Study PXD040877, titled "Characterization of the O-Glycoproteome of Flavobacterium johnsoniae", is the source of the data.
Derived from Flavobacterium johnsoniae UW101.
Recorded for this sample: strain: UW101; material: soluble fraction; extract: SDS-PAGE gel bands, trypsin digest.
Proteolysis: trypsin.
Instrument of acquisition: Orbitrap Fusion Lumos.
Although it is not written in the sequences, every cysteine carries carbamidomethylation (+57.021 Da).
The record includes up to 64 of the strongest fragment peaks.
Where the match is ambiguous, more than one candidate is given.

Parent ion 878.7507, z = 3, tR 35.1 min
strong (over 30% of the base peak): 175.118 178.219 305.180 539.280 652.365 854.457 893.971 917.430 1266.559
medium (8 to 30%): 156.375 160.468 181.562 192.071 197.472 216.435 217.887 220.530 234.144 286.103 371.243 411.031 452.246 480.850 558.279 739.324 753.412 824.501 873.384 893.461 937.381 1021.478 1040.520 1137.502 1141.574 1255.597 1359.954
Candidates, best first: {"KFISPDNDYGELNTGETTISFASK": "99%"}
Calculated mass: 2633.2497 Da | Precursor mass error: -7.4 ppm | Intensity explained: 52% | Backbone bonds with an ion: 13 of 23 | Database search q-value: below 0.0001 | Organism: Flavobacterium johnsoniae
What each peak is: y5 539.280, b11 1266.559, y8 854.457, y6 652.365, b8 917.430, y3 305.180, y4 452.246, y10 1040.520, b10 1137.502, y11 1141.574, y7 753.412, y12 1255.597, y2 234.144, b3-H2O 371.243